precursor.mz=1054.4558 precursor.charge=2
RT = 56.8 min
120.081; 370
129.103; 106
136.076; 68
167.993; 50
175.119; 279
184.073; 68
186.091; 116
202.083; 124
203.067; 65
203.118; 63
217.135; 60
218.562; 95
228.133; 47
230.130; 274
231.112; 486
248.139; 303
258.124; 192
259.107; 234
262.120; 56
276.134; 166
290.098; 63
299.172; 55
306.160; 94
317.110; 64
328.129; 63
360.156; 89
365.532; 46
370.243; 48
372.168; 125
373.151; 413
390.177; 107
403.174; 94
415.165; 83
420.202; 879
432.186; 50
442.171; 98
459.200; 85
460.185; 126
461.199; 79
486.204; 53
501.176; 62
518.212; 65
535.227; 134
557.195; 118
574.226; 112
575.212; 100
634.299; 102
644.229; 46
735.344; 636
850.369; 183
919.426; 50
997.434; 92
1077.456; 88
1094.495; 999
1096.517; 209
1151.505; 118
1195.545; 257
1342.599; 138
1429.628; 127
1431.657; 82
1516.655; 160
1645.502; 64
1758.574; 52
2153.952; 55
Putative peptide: QFNSDSSFTPFDTVN(+0.98)NMR [high, 99%]
Molecular formula: C90H130N24O33S
Precursor error: +0.8 ppm
Backbone bonds with an ion: 15 of 17
Protein: chitinase (AFUA_3G07160, A4D9F7)
Order not fixed by the main ion series: Q1-F2, S4-D5
Peak labels:
120.081; 370 immonium F
129.103; 106 ?
136.076; 68 ?
167.993; 50 ?
175.119; 279 y1
184.073; 68 int. NS-H2O
186.091; 116 ?
202.083; 124 int. NS
203.067; 65 int. SD
203.118; 63 ?
217.135; 60 ?
218.562; 95 ?
228.133; 47 ?
230.130; 274 ?
231.112; 486 ?
248.139; 303 a2
258.124; 192 b2-H2O
259.107; 234 b2-NH3
262.120; 56 int. FN
276.134; 166 b2
290.098; 63 int. SDS
299.172; 55 ?
306.160; 94 y2
317.110; 64 int. NSD
328.129; 63 ?
360.156; 89 int. PFD
365.532; 46 ?
370.243; 48 ?
372.168; 125 b3-H2O
373.151; 413 b3-NH3
390.177; 107 b3
403.174; 94 y3-NH3
415.165; 83 ?
420.202; 879 y3
432.186; 50 ?
442.171; 98 ?
459.200; 85 b4-H2O
460.185; 126 b4-NH3
461.199; 79 ?
486.204; 53 ?
501.176; 62 ?
518.212; 65 y4-NH3
535.227; 134 y4
557.195; 118 ?
574.226; 112 b5-H2O
575.212; 100 b5-NH3
634.299; 102 y5
644.229; 46 ?
735.344; 636 y6
850.369; 183 y7
919.426; 50 ?
997.434; 92 y8
1077.456; 88 y9-NH3
1094.495; 999 y9
1096.517; 209 ?
1151.505; 118 ?
1195.545; 257 y10
1342.599; 138 y11
1429.628; 127 y12
1431.657; 82 ?
1516.655; 160 y13
1645.502; 64 ?
1758.574; 52 ?
2153.952; 55 ?

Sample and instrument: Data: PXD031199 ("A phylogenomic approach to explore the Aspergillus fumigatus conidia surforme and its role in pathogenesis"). Sample details: material: conidial surface peptides (trypsin shaving); medium: potato dextrose agar. enzyme=trypsin. For these measurements the instrument was Q Exactive HF.